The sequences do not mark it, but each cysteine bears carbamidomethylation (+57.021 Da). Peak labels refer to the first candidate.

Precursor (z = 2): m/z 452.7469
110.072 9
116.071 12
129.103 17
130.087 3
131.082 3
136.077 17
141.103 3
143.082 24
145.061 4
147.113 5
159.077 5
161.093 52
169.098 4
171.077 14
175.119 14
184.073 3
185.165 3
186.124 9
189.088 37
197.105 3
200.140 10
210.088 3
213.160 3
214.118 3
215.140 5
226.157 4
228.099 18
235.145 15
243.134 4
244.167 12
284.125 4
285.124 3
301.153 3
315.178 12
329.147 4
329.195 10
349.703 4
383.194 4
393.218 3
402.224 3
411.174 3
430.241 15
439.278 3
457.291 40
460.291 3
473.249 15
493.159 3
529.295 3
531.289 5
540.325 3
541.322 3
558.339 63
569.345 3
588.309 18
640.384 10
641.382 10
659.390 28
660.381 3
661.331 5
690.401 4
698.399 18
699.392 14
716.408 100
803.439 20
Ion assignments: 147.113 is y1 +K, 244.167 is y2 +P, 457.291 is y4 +GR, 558.339 is y5 +T, 659.390 is y6 +T, 716.408 is y7 +G, 803.439 is y8 +S, 402.224 is y8²⁺, 189.088 is b2 +TS, 661.331 is b7, 129.103 is y1-H2O, 130.087 is y1-NH3, 226.157 is y2-H2O, 439.278 is y4-H2O, 540.325 is y5-H2O, 641.382 is y6-H2O, 698.399 is y7-H2O, 349.703 is y7-H2O²⁺, 393.218 is y8-H2O²⁺, 171.077 is b2-H2O, 228.099 is b3-H2O, 329.147 is b4-H2O, 161.093 is a2, 131.082 is int(GT-CO), 145.061 is int(SG), 159.077 is int(GT), 315.178 is int(TGR)
Proposed peptide: TSGTTGRPK
Estimated probability: 99%
Other contenders: n/a
Modifications: none
Formula: C36H65N13O14
Precursor error: +2.0 ppm
Bonds covered: 7 of 8
Protein match: Malonate--CoA ligase ACSF3, mitochondrial (ACSF3, Q4G176)
Residues: 202-210
Species: Homo sapiens

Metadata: Species of origin: Homo sapiens. Spectra were acquired by HCD fragmentation.